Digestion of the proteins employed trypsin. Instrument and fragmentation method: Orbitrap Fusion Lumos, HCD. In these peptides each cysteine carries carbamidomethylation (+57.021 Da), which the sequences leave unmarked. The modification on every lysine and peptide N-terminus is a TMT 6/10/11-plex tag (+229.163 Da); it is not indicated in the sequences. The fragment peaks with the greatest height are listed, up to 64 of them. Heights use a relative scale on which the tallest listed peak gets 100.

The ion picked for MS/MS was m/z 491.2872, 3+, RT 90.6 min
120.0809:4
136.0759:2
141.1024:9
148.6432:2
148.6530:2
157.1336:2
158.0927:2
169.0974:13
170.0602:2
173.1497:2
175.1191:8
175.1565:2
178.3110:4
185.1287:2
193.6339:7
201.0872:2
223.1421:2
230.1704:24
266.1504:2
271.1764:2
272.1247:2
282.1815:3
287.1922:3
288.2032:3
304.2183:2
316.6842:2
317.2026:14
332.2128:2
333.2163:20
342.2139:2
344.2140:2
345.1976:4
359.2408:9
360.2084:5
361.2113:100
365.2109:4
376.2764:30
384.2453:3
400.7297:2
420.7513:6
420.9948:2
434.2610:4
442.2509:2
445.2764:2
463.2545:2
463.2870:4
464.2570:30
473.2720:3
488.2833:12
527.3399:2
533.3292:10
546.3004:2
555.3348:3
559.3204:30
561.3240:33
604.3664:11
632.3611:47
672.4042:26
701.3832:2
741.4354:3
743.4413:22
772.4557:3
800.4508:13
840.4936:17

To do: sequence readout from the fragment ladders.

The precursor ion (m/z 491.2872, charge 3+) has a neutral mass of 1470.840 Da.

y ladder (C-terminus first), start = water + proton (19.018):
y1 175.1191: +156.1013 = R
y2 288.2032: +113.0841 = L/I
y3 359.2408: +71.0376 = A
y4 488.2833: +129.0425 = E
y5 559.3204: +71.0371 = A
y6 672.4042: +113.0838 = L/I
y7 743.4413: +71.0371 = A
y8 840.4936: +97.0523 = P
Delta (MH+ - last y): 631.35 = a gap, not read here

b ladder, read from the N-terminal end, beginning with a proton (1.007):
b1 317.2026: +316.1953 = S with the terminal +229.16
b3 561.3240: +244.1214 = a gap consistent with F + P, or L/I + M
b4 632.3611: +71.0371 = A
b6 800.4508: +168.0897 = a gap consistent with A + P

Reading, N- to C-terminus: S<244.1214>APALAEALR (unresolved stretches are given as masses). Any L could be I.

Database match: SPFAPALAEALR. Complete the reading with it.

PF weighs 244.121, for the gap of 244.1214.
Total: 1470.840 Da calculated, 1470.840 Da from the precursor.

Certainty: 0.99
Annotation: 120.0809 = imm F, 141.1024 = int AP-CO, 157.1336 = int AL-CO, 158.0927 = y1-NH3+, 169.0974 = int AP, 175.1191 = y1+, 185.1287 = int AL, 201.0872 = int AE, 230.1704 = cleaved tag, 271.1764 = y2-NH3+, 272.1247 = int AEA, 282.1815 = int PAL, 288.2032 = y2+, 317.2026 = b1+, 342.2139 = y3-NH3+, 359.2408 = y3+, 420.7513 = y8++, 488.2833 = y4+, 533.3292 = a3+, 559.3204 = y5+, 561.3240 = b3+, 604.3664 = a4+, 632.3611 = b4+, 672.4042 = y6+, 743.4413 = y7+, 772.4557 = a6+, 800.4508 = b6+, 840.4936 = y8+